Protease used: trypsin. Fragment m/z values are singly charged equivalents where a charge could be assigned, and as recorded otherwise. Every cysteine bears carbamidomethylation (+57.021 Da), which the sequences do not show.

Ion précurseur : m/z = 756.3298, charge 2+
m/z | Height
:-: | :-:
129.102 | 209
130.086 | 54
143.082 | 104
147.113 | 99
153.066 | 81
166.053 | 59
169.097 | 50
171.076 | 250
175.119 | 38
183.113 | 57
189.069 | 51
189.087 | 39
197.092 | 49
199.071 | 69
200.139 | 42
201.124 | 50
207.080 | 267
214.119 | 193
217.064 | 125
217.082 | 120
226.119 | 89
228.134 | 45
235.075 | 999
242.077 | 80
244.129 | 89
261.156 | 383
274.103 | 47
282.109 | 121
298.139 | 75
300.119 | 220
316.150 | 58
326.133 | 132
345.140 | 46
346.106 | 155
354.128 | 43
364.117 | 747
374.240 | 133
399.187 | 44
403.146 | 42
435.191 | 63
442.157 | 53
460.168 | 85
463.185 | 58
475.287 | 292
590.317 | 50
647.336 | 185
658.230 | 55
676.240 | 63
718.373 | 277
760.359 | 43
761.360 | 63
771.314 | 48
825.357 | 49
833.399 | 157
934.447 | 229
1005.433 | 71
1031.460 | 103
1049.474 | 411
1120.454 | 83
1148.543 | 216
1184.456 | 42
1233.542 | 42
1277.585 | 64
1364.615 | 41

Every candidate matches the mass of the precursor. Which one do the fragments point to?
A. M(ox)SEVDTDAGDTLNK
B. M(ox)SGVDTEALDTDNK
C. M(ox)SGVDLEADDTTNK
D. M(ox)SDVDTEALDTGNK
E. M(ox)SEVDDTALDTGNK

Answer: A

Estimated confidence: 0.99
Peaks accounted for: y1 = 147.113 | y2 = 261.156 | y3 = 374.240 | y4 = 475.287 | y5 = 590.317 | y6 = 647.336 | y7 = 718.373 | y8 = 833.399 | y9 = 934.447 | y10 = 1049.474 | y11 = 1148.543 | y12 = 1277.585 | y13 = 1364.615 | b2 = 235.075 | b3 = 364.117 | b4 = 463.185 | y1-18 = 129.102 | y1-17 = 130.086 | y2-17 = 244.129 | y10-18 = 1031.460 | b2-64 = 171.076 | b2-18 = 217.064 | b3-64 = 300.119 | b3-18 = 346.106 | b4-64 = 399.187 | a2 = 207.080 | a4 = 435.191 | internal SE-28 = 189.087 | internal SE-18 = 199.071 | internal LN-28 = 200.139 | internal SE = 217.082 | internal LN = 228.134 | internal GDT = 274.103 | internal SEV-18 = 298.139 | internal SEV = 316.150 | internal TDAG = 345.140 | internal DTDA = 403.146